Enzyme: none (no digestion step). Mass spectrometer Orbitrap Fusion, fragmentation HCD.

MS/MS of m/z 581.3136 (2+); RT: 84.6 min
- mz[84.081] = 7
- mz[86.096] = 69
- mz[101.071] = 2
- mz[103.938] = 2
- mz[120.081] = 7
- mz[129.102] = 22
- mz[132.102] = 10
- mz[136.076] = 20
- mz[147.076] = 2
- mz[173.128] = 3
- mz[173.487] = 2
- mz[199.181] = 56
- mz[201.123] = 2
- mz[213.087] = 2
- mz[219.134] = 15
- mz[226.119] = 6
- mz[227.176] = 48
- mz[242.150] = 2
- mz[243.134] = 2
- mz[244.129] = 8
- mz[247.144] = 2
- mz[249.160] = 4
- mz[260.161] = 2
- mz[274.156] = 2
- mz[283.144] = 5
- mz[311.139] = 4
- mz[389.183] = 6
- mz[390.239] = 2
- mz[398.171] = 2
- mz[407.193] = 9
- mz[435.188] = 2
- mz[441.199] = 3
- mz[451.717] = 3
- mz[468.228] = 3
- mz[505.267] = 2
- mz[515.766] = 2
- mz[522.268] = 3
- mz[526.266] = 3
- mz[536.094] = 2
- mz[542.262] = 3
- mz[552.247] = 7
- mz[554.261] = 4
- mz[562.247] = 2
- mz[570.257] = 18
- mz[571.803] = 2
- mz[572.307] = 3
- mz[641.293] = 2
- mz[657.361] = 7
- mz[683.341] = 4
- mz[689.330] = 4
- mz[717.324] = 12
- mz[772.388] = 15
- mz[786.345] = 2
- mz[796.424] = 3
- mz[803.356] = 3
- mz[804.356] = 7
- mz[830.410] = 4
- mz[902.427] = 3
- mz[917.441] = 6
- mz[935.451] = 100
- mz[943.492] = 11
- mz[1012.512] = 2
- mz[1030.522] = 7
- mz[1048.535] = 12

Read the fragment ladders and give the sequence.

Since the precursor at m/z 581.3136 has charge 2+, its neutral mass is 1160.613 Da.

y fragments, read from the C-terminus, starting with one water and one proton (19.018):
y1 132.102: +113.084 = L/I
y2 219.134: +87.032 = S
y? 657.361: +438.227 = a gap of unknown composition
y? 772.388: +115.027 = D
y? 935.451: +163.063 = Y
y? 1048.535: +113.084 = L/I
From: last y ion; to: whole peptide (MH+); difference: 113.08 = L/I

b ions read from the N-terminal end; the starting point is a proton (1.007):
b2 227.176: +226.169 = a mass that would fit L/I + L/I
b3 390.239: +163.063 = Y
b4 505.267: +115.028 = D
b6 796.424: +291.157 = tentatively K + Y, order unknown
b7 943.492: +147.068 = F
b8 1030.522: +87.030 = S
From the final b ion to the whole peptide (MH+ minus water): 113.09 = L/I

What the steps support is LLYD[gap 291.157]FSL; they leave the rest open. Any L could be I.

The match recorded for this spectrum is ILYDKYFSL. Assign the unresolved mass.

Gap 291.157 -> KY (291.158)
The peptide's calculated mass is 1160.612 Da.

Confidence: 99%
Assignments:
imm K-NH3 84.081
imm L/I 86.096
imm F 120.081
y1 132.102
imm Y 136.076
a2 199.181
y2-H2O 201.123
y2 219.134
b2 227.176
int DK 244.129
int YF-CO 283.144
int YF 311.139
b3 390.239
int YFS 398.171
int YDK 407.193
y7++ 468.228
b4 505.267
b8++ 515.766
int KYFS 526.266
int DKYF 554.261
int YDKY 570.257
prec-H2O++ 572.307
y5 657.361
y6 772.388
b6 796.424
y7-H2O 917.441
y7 935.451
b7 943.492
b8-H2O 1012.512
b8 1030.522
y8 1048.535